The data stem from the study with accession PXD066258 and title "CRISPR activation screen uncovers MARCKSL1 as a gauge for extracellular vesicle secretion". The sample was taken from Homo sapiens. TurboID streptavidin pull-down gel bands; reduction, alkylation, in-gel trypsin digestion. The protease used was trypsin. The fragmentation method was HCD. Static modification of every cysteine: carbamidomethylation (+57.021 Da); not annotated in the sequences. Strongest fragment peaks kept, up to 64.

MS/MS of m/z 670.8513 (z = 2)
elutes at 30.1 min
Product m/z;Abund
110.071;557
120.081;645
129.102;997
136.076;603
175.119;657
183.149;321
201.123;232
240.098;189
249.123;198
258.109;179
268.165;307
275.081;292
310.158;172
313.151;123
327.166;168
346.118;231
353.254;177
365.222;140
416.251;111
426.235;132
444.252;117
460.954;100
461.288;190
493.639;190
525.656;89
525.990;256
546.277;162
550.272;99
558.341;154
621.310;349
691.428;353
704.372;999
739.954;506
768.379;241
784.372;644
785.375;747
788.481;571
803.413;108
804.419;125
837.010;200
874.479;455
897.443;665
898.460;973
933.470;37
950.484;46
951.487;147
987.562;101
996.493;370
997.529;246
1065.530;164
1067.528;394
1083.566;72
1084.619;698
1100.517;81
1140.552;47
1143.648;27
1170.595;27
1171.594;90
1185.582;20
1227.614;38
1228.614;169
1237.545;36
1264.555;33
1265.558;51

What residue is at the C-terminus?
Arginine [R].

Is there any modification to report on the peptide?
No, nothing to report.

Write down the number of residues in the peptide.
It has 12 residues.

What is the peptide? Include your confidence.
LGSSVIYANFNR (0.99)

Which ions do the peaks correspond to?
y1 = 175.119 | y4 = 550.272 | y5 = 621.310 | y6 = 784.372 | y9 = 1083.566 | y10 = 1170.595 | y11 = 1227.614 | b4-H2O = 327.166 | b5-H2O = 426.235 | F immonium = 120.081 | Y immonium = 136.076

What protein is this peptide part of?
DNA polymerase epsilon catalytic subunit A (POLE, Q07864), residues 1859 to 1870.

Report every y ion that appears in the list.
y1, y4, y5, y6, y9, y10 and y11.

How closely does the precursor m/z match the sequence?
Against the calculated m/z of 670.8515, the error is -0.3 ppm.